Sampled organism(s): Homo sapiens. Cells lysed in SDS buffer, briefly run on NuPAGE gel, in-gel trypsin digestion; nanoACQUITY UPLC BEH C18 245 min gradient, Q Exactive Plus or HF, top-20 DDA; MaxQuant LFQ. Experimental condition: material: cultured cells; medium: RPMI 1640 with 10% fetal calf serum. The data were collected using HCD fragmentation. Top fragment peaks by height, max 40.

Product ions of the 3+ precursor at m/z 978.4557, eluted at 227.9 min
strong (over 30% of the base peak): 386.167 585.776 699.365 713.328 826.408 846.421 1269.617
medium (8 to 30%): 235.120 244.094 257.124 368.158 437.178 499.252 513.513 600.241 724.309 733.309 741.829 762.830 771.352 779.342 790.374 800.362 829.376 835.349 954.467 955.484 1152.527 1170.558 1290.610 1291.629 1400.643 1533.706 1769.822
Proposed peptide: PHSDYIIGADTVMNESEDLFSLIETH
Posterior probability: 0.98
Formula: C128H193N31O46S; Explained intensity: 67%; Organism: Homo sapiens; Observed mass: 2932.345 Da; Order not fixed by the main ion series: P1-H2, S3-D4, G8-A9, D10-T11, N14-E15, S16-F20, S21-L22, T25-H26
Identified fragments:
mz,ion
257.124,y2
386.167,y3
499.252,y4
699.365,y6
1290.610,y11
1533.706,y13
235.120,b2
437.178,b4
600.241,b5
713.328,b6
826.408,b7
954.467,b9
1170.558,b11
585.776,b11++
1269.617,b12
1400.643,b13
368.158,y3-H2O
1152.527,b11-H2O
244.094,internal NE